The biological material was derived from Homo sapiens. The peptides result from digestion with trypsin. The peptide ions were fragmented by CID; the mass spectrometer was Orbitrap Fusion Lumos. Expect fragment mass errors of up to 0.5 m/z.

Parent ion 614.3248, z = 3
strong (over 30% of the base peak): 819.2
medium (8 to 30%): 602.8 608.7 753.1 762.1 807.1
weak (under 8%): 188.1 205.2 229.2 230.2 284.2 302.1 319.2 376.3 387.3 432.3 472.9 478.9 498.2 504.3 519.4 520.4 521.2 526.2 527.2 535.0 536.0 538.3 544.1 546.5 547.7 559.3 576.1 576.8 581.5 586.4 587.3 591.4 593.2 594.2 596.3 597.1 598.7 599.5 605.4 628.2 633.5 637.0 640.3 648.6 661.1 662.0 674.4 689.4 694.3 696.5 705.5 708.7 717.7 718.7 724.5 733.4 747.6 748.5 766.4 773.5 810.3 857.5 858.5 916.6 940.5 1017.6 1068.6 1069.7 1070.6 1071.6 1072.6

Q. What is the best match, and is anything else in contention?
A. [TMT6plex]-MIEAVQNHIGSLNW 0.99

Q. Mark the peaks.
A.
819.2 b13²⁺
762.1 b12²⁺
608.7 p-H2O³⁺
753.1 b12-H2O²⁺
633.5 b9²⁺
705.5 b11²⁺
576.8 b8²⁺
662.0 b10²⁺
535.0 y9²⁺
205.2 y1
674.4 b4
319.2 y2
773.5 b5

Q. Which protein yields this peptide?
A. Thioredoxin reductase 1, cytoplasmic (TXNRD1, Q16881), residues 251 to 264.